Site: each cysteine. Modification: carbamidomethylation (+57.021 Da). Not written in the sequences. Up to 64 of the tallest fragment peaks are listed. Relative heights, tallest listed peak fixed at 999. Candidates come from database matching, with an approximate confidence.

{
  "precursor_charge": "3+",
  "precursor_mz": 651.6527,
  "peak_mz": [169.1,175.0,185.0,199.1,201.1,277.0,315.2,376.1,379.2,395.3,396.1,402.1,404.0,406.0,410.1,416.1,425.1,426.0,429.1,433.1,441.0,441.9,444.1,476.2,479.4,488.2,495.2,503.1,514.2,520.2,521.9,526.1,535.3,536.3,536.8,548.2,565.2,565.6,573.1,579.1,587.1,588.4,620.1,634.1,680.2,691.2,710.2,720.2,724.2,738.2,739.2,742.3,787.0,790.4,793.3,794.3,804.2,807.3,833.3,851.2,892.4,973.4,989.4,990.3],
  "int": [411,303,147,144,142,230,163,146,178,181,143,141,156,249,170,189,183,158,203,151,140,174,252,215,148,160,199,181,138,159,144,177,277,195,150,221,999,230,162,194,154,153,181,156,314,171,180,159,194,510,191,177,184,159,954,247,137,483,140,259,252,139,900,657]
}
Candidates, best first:
* CSTIM(+15.99)ELLPVIDNFER (confidence 0.99)
Calculated mass: 1951.9383 Da; Error: -1.1 ppm; Matched intensity: 45%; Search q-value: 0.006; Organism: Trichodesmium erythraeum; Neutral mass: 1951.936 Da; Stretches of unproven order: C1-E6, N13-E15
Matched peaks: 175.0 (y1); 433.1 (y3-H2O); 444.1 (b4-H2O); 495.2 (y8^2+); 548.2 (y4-NH3); 565.2 (y4); 680.2 (y5); 710.2 (a6); 720.2 (b6-H2O); 738.2 (b6); 739.2 (b6 isotope); 793.3 (y6); 794.3 (y6 isotope); 833.3 (b7-H2O); 851.2 (b7); 892.4 (y7); 989.4 (y8); 990.3 (y8 isotope)

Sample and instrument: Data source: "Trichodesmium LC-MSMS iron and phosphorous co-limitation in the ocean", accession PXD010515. The sample was obtained from Trichodesmium erythraeum IMS101. Digestion of the proteins employed trypsin. Spectrometer: Orbitrap Fusion. Expect fragment mass errors of up to 0.5 m/z.